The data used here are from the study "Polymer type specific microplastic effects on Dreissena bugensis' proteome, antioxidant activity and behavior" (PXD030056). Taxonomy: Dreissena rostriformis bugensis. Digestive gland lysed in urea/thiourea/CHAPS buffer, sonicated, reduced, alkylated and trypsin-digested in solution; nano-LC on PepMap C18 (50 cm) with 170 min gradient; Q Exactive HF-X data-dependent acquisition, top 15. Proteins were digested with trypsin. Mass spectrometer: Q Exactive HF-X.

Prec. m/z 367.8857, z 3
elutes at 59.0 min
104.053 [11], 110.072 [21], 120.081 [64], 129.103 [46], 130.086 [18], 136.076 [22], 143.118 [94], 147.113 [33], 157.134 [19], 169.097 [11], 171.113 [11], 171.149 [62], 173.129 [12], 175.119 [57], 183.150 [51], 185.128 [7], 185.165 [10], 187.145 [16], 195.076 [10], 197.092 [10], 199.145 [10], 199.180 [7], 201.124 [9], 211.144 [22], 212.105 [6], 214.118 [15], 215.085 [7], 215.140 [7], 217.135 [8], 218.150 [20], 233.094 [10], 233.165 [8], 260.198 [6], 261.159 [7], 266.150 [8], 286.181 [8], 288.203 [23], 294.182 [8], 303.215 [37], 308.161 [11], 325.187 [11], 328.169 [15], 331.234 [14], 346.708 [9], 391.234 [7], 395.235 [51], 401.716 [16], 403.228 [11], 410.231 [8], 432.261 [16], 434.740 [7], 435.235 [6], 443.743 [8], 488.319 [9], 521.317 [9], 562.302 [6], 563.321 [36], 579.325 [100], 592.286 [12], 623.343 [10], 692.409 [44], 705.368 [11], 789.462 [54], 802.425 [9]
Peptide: VVNPLFEKR [high, 99%]
Modifications: none
Formula: C51H84N14O13
Monoisotopic mass: 1100.6342 Da
Precursor error: +0.9 ppm
Bonds covered: 7 of 8
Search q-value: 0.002
Protein match: 60S ribosomal protein L7a (DPMN_156138, A0A9D4J7A4)
Stretches of unproven order: none
Assignments:
imm(F): 120.081
a2: 171.149
y1: 175.119
b2: 199.145
y2: 303.215
int. NPL: 325.187
y5(2+): 346.708
y6(2+): 395.235
y3: 432.261
y7-NH3(2+): 443.743
y4-NH3: 562.302
y4: 579.325
y5: 692.409
y6: 789.462